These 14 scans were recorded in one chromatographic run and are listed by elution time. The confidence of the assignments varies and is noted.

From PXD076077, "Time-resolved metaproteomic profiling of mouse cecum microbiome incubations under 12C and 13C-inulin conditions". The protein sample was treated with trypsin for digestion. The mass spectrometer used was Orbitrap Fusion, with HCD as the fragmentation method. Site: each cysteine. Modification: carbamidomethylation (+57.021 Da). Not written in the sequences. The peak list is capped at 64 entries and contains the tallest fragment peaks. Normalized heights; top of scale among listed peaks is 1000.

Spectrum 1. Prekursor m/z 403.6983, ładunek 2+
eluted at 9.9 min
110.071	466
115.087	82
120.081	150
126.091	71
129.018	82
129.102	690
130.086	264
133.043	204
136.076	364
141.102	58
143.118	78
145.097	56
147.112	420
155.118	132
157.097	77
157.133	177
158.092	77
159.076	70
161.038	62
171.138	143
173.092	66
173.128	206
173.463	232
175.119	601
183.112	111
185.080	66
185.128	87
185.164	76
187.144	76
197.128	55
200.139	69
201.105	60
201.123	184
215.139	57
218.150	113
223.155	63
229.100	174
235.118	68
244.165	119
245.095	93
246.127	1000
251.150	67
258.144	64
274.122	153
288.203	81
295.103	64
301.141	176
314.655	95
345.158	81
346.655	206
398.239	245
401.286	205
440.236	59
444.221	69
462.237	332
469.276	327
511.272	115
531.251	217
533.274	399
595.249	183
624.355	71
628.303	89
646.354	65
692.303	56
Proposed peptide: CLAPM(+15.99)AK
Confidence in the match: very high, 99%
Fragment assignments:
129.102 → y1-H2O
130.086 → y1-NH3
133.043 → a1
147.112 → y1
200.139 → y2-H2O
201.123 → y2-NH3
218.150 → y2
246.127 → a2
274.122 → b2
345.158 → b3
398.239 → y4-CH4SO
462.237 → y4
469.276 → y5-CH4SO
533.274 → y5
646.354 → y6

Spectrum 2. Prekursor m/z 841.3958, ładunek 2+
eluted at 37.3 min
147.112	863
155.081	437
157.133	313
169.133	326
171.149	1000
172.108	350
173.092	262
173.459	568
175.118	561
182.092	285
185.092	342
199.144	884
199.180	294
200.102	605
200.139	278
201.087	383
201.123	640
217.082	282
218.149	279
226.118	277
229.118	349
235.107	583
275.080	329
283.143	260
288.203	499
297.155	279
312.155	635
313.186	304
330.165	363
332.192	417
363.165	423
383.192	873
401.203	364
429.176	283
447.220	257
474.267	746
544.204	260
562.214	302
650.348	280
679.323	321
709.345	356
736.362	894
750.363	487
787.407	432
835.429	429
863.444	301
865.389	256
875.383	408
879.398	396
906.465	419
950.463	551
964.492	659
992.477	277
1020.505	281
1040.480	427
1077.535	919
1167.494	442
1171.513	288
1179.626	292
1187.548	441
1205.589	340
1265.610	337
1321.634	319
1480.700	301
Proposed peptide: DLTAIACASTSEENAK at M+1
Confidence in the match: high, 90%
Fragment assignments:
147.112 → y1
200.139 → y2-H2O
201.123 → a2
218.149 → y2
229.118 → b2
312.155 → b3-H2O
330.165 → b3
332.192 → y3
383.192 → b4-H2O
401.203 → b4
865.389 → y8
1167.494 → y11

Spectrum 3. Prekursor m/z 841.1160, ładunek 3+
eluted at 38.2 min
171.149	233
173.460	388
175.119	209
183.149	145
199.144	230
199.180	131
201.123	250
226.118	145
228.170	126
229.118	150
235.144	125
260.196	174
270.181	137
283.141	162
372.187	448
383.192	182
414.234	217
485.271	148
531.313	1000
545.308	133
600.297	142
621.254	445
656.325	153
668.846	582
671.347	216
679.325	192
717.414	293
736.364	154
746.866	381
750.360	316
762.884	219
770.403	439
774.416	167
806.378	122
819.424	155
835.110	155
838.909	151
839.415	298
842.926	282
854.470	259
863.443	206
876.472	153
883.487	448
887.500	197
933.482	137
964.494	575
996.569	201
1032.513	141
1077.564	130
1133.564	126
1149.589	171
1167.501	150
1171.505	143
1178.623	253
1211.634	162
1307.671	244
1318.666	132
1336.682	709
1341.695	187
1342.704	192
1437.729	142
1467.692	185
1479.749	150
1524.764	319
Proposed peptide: KVADADAVLISTPEQQHSVPSSLK at M+1
Confidence in the match: very high, 99%
Fragment assignments:
201.123 → IS internal
228.170 → b2
260.196 → y2
414.234 → b4
485.271 → b5
531.313 → y5
600.297 → b6
668.846 → y12^2+
717.414 → y7
762.884 → y14^2+
770.403 → b8
819.424 → y15^2+
835.110 → precursor-NH3^3+
854.470 → y8
883.487 → b9
996.569 → b10
1318.666 → y12-H2O
1336.682 → y12
1437.729 → y13
1524.764 → y14

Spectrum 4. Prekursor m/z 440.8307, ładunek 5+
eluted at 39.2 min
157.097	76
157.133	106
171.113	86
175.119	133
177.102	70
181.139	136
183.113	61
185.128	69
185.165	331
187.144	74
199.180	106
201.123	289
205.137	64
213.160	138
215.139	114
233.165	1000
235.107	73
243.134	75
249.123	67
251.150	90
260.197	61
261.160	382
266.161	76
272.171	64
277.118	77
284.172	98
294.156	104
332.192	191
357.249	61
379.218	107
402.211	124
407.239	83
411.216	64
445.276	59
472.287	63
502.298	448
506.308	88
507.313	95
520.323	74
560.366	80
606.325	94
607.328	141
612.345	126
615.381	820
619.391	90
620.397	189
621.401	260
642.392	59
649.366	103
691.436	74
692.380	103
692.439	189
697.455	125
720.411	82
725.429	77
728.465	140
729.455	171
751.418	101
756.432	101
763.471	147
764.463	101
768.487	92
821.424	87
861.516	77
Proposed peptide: LVVGHILECEDIEGTHLHK at M+1
Confidence in the match: low, 45%
Also possible: IVVGHILECEDIEGTHLHK at M+1, low, 45%
Fragment assignments for the leading candidate:
185.165 → a2
213.160 → b2
266.161 → y2-H2O
284.172 → y2
402.211 → y7-H2O^2+
411.216 → y7^2+
506.308 → b5
507.313 → b5 13C
619.391 → b6
620.397 → b6 13C
692.380 → y6
821.424 → y7
861.516 → b8

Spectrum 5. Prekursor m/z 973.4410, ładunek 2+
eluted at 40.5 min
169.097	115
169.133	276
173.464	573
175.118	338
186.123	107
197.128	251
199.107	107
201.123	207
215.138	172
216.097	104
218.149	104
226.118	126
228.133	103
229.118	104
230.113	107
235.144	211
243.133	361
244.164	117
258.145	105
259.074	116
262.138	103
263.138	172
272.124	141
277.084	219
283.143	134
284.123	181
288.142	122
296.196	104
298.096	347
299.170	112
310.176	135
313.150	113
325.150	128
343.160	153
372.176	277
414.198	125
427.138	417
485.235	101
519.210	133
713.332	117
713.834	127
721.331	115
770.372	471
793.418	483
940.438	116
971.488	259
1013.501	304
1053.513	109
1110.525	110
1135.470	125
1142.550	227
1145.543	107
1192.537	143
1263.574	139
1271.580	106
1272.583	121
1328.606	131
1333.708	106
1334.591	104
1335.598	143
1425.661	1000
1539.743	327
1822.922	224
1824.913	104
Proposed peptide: LEEM(+15.99)PGEEGYPAYLSSR at M+2
Confidence in the match: high, 85%
Also possible: anything else, very low, 15%
Fragment assignments:
175.118 → y1
215.138 → a2
243.133 → b2
284.123 → PGE internal
372.176 → b3
519.210 → b4
713.332 → y13^2+
713.834 → y13^2+ 13C
793.418 → y7
940.438 → precursor-CH4SO^2+
1013.501 → y9
1142.550 → y10
1271.580 → y11
1272.583 → y11 13C
1328.606 → y12
1425.661 → y13

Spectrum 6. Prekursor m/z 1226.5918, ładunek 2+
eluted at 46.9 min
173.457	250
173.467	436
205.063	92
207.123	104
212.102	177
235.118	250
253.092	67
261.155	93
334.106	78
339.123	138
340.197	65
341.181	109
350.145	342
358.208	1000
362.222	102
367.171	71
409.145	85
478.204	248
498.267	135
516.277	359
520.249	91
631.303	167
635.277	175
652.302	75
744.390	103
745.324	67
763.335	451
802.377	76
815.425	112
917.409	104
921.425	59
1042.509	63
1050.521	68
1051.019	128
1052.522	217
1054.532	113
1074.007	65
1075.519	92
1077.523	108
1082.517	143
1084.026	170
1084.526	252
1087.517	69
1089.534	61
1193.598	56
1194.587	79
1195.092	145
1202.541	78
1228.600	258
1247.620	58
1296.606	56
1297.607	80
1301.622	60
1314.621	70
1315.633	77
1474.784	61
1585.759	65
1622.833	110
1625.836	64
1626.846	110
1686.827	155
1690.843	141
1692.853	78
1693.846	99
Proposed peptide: GLDPHDQPNIDATM(+15.99)IALDGTPNK at M+3
Confidence in the match: very high, 99%
Fragment assignments:
261.155 → y2
340.197 → y3-H2O
341.181 → y3-NH3
350.145 → DPH internal
358.208 → y3
478.204 → PHDQ internal
498.267 → y5-H2O
516.277 → y5
520.249 → b5
631.303 → y6
635.277 → b6
744.390 → y7
745.324 → b7-H2O
763.335 → b7
815.425 → y8
1050.521 → y20-CH4SO^2+
1051.019 → y20-CH4SO^2+ 13C
1074.007 → y20-NH3^2+
1082.517 → y20^2+
1087.517 → b10
1202.541 → b11
1247.620 → y12
1622.833 → y16-CH4SO
1686.827 → y16

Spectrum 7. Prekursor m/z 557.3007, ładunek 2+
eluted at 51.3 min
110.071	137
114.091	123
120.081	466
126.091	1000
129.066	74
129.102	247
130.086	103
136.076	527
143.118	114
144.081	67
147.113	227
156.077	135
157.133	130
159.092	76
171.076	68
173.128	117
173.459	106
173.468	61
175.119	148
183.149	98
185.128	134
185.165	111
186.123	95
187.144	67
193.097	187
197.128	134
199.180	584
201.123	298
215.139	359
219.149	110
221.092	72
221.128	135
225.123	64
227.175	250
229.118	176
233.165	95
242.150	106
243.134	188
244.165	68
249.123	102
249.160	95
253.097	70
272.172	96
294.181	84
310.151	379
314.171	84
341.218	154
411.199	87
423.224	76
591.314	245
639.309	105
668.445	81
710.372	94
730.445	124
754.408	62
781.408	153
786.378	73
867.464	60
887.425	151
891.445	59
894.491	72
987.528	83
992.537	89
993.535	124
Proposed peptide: LITFLDTPGH
Confidence in the match: high, 90%
Fragment assignments:
110.071 → imm(H)
120.081 → imm(F)
156.077 → y1
199.180 → a2
227.175 → b2
310.151 → y3
411.199 → y4
639.309 → y6
786.378 → y7
887.425 → y8

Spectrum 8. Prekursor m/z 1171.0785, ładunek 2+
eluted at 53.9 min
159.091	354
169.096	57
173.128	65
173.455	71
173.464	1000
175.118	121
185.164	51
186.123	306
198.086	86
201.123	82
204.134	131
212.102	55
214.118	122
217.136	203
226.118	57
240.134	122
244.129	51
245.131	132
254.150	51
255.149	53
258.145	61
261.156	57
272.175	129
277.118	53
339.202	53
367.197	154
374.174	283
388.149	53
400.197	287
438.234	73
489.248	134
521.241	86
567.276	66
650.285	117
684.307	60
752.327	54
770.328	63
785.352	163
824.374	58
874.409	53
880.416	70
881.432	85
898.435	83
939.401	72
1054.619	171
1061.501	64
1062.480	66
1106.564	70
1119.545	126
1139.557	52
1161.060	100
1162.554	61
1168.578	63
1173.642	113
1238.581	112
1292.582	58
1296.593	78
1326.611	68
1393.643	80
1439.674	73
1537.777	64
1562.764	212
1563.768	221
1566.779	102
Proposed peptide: MIEFEKPNITVVDQEEAYGK at M+1
Confidence in the match: very high, 99%
Fragment assignments:
186.123 → y2-H2O
204.134 → y2
217.136 → a2
245.131 → b2
367.197 → y3
374.174 → b3
438.234 → y4
521.241 → b4
567.276 → y5
650.285 → b5
824.374 → y7
939.401 → y8
1238.581 → y11
1562.764 → y14
1563.768 → y14 13C

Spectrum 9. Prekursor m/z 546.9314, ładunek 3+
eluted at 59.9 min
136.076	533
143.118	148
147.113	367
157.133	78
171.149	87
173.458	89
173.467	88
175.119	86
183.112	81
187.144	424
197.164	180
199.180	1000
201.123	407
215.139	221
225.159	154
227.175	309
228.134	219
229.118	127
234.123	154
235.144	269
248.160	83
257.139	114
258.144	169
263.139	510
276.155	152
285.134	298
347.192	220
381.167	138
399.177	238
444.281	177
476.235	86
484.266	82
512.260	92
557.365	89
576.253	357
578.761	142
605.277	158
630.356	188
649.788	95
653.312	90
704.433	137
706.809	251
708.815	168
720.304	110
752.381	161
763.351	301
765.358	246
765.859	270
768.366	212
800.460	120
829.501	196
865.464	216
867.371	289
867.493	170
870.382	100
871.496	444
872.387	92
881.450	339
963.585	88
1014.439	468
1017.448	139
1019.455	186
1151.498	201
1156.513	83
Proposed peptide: ILNFHFFDEEAEK
Confidence in the match: very high, 99%
Fragment assignments:
147.113 → y1
199.180 → a2
227.175 → b2
258.144 → y2-H2O
276.155 → y2
347.192 → y3
399.177 → NFH internal
476.235 → y4
512.260 → LNFH internal
576.253 → y9^2+
605.277 → y5
649.788 → y10^2+
706.809 → y11^2+
720.304 → y6
763.351 → y12^2+
867.371 → y7
1014.439 → y8
1151.498 → y9

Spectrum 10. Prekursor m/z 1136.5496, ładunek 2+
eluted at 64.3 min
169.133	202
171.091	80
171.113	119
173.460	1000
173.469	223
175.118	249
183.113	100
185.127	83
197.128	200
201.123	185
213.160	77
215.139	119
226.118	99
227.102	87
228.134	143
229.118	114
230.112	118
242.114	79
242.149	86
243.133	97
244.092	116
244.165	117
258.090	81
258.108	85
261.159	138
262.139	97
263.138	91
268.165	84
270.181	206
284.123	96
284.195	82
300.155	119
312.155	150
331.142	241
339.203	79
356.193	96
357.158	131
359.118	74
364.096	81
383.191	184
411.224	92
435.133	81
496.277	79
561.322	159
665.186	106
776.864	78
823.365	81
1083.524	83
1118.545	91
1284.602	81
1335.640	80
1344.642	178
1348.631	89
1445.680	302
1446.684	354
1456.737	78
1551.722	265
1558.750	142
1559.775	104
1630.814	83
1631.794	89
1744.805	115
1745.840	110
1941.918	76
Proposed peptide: VACPVDAITYDEYNVSVIDK at M+1
Confidence in the match: high, 90%
Fragment assignments:
171.113 → b2
262.139 → y2
331.142 → b3
561.322 → y5
1344.642 → y11
1445.680 → y12
1446.684 → y12 13C
1558.750 → y13
1744.805 → y15

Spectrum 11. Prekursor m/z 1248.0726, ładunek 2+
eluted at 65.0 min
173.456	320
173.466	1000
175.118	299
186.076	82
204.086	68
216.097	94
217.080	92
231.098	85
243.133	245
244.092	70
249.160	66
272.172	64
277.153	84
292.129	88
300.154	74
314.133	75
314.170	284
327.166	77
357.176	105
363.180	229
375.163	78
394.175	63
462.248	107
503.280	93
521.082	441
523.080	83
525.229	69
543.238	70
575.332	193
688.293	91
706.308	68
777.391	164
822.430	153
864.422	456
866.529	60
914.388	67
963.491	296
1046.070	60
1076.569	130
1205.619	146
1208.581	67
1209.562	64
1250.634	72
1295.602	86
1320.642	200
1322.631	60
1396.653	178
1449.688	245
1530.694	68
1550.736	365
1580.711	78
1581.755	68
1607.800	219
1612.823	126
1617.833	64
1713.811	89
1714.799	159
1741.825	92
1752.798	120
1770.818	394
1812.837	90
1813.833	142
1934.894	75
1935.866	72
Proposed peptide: ASATESYGYNEDEIVSSDIVGMR at M+2
Confidence in the match: high, 85%
Also possible: anything else, very low, 15%
Fragment assignments:
175.118 → y1
363.180 → y3
462.248 → y4
575.332 → y5
777.391 → y7
864.422 → y8
963.491 → y9
1076.569 → y10
1205.619 → y11
1320.642 → y12
1449.688 → y13

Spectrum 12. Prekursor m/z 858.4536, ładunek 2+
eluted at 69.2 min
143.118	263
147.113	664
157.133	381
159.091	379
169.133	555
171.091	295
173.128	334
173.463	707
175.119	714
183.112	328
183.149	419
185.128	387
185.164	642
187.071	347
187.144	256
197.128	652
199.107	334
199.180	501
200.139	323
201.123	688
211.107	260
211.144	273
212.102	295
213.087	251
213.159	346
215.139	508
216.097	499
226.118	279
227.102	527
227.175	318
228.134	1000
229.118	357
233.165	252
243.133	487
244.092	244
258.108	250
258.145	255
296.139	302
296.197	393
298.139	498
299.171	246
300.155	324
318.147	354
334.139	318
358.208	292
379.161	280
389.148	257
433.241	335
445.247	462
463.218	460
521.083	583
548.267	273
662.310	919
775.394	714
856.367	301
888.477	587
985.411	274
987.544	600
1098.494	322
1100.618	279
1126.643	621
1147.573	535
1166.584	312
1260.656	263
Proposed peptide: LNLDCIVILGGN(+0.98)GTQK
Confidence in the match: very high, 98%
Fragment assignments:
147.113 → y1
200.139 → a2
211.107 → b2-NH3
228.134 → b2
258.145 → y2-NH3
358.208 → y3-H2O
389.148 → LDC internal
433.241 → y4
548.267 → y5
662.310 → y7
775.394 → y8
888.477 → y9
987.544 → y10
1260.656 → y12

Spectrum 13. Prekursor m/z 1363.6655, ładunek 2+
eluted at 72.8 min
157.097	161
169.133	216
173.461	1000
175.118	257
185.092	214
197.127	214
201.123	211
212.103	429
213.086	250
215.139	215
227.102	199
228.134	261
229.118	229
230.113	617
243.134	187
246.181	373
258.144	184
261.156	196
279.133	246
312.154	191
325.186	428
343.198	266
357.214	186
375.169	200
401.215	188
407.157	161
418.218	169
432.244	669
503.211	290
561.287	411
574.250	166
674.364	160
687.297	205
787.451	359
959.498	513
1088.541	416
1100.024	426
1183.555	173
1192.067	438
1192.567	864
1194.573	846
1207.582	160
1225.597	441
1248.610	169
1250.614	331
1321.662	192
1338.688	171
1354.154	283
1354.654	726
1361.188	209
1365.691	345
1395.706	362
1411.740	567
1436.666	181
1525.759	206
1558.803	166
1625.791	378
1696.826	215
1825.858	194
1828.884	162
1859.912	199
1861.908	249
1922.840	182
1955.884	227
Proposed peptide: QTLPSPFEEATEGLHEGDIIEGEVK at M+1
Confidence in the match: very high, 99%
Fragment assignments:
157.097 → PS-CO internal
185.092 → PS internal
197.127 → TL-H2O internal
201.123 → DI-CO internal
212.103 → b2-H2O
213.086 → b2-NH3
215.139 → TL internal
229.118 → DI internal
230.113 → b2
243.134 → IE internal
246.181 → y2
325.186 → b3-H2O
343.198 → b3
357.214 → y3-H2O
432.244 → y4
503.211 → PFEE internal
561.287 → y5
574.250 → PFEEA internal
674.364 → y6
687.297 → PSPFEE internal
787.451 → y7
959.498 → y9
1088.541 → y10
1100.024 → y20^2+
1183.555 → b11-H2O
1192.067 → y22^2+
1192.567 → y22^2+ 13C
1207.582 → y11-H2O
1225.597 → y11
1248.610 → y23^2+
1321.662 → y12-NH3
1338.688 → y12
1354.154 → precursor-H2O^2+
1354.654 → precursor-NH3^2+
1395.706 → y13
1625.791 → y15
1696.826 → y16
1825.858 → y17

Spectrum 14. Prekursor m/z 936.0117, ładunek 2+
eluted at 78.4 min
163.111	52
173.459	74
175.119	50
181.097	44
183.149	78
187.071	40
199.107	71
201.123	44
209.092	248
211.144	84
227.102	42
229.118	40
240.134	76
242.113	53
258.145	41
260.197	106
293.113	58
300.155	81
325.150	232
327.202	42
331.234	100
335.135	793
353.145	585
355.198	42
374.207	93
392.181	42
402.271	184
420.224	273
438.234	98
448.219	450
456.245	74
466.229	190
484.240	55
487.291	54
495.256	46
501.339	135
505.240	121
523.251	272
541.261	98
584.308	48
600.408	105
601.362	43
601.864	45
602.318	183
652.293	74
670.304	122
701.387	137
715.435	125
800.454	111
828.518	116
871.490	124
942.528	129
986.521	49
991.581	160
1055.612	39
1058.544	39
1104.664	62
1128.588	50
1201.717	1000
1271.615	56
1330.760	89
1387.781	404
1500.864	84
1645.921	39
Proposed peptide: EPGAQGEPLYLDVVAALK at M+1
Confidence in the match: high, 90%
Fragment assignments:
199.107 → a2
209.092 → b2-H2O
227.102 → b2
260.197 → y2
331.234 → y3
374.207 → PLY internal
392.181 → YLD internal
402.271 → y4
487.291 → y9-H2O^2+
501.339 → y5
600.408 → y6
601.362 → y11^2+
601.864 → y11^2+ 13C
602.318 → PLYLD internal
701.387 → PLYLDV internal
715.435 → y7
828.518 → y8
991.581 → y9
1104.664 → y10
1201.717 → y11
1330.760 → y12
1387.781 → y13